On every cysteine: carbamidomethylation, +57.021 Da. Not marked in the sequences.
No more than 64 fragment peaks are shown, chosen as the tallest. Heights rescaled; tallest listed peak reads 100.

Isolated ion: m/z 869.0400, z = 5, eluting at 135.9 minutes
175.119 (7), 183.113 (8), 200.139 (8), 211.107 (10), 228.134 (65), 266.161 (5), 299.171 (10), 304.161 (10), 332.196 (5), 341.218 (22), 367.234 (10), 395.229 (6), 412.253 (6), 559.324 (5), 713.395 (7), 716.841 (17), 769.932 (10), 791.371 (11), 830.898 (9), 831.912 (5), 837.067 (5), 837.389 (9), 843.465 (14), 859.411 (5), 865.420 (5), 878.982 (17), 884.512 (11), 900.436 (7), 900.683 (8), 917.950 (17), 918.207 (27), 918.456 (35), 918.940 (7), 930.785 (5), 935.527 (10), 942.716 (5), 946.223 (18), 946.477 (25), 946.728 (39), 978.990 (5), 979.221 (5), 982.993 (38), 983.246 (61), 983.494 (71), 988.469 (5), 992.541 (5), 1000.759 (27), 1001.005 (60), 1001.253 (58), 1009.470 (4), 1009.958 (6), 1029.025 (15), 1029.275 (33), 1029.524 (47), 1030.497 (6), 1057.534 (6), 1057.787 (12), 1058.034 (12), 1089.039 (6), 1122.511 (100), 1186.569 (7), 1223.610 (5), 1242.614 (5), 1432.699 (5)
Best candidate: LNLAFIANLFN(+0.98)RYPALHKPENQDIDWGALEGETREER
Conf.: tentative
Competing matches: LNLAFIAN(+0.98)LFNRYPALHKPENQDIDWGALEGETREER [tentative]
Source protein: Plastin-2 (LCP1, P13796) | Protein positions: 362-398
Interpreted peaks, taking the likeliest candidate:
175.12,y1+ +R
304.16,y2+ +E
716.84,y12++
830.90,y14++ +ID
1009.47,y17++ +NQD
1122.51,y19++ +PE
1186.57,y20++ +K
791.37,y20+++
837.07,y21+++ +H
930.79,y24+++ +PAL
228.13,b2+ +LN
341.22,b3+ +L
412.25,b4+ +A
559.32,b5+ +F
211.11,b2-NH3+
395.23,b4-NH3+
200.14,a2+
299.17,internal-NLA
332.20,internal-LAF

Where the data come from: The sample analysed here came from Homo sapiens. Sample conditions: material: monocyte culture supernatant (secretome); method: SDS-PAGE in-gel digest, nanoLC-MS/MS Q Exactive HCD, label-free. Peptides were generated by digestion with trypsin. Fragmentation type: HCD.